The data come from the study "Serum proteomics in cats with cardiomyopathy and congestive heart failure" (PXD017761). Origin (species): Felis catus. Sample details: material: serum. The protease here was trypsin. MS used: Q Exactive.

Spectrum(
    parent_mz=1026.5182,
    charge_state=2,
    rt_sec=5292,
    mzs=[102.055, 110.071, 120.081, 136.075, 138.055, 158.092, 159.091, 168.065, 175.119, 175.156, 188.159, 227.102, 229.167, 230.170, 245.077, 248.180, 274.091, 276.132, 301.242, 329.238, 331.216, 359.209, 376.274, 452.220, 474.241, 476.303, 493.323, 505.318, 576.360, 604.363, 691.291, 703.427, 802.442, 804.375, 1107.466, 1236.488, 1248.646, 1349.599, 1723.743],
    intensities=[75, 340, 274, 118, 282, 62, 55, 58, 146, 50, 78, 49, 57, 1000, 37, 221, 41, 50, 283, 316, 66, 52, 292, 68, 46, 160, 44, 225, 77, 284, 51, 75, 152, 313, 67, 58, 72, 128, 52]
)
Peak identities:
m/z 102.055: immonium E
m/z 120.081: immonium F
m/z 158.092: y1-17
m/z 175.119: y1
m/z 230.170: whole tag
m/z 276.132: int(FQ)
m/z 301.242: a1
m/z 329.238: b1
m/z 474.241: y6
m/z 476.303: b2
m/z 576.360: a3
m/z 604.363: b3
m/z 691.291: y8
m/z 703.427: b4
m/z 804.375: y9
m/z 1107.466: y12
m/z 1248.646: b9
m/z 1349.599: y14
ID: (+229.16)-VFQVLETSDLGC(+57.02)GAGGGR, 0.99
Modified residues: a TMT 6/10/11-plex tag on the N-terminus and carbamidomethylation on C12; Theoretical neutral mass: 2051.0309 Da; Mass error: -4.4 ppm; Explained intensity: 59%; From protein: Complement C5 (C5, A0ABI7X0N2); Precursor neutral mass: 2051.022 Da; Residues the ladder does not order: L5-E6, T7-D9, G11-C12, G13-G17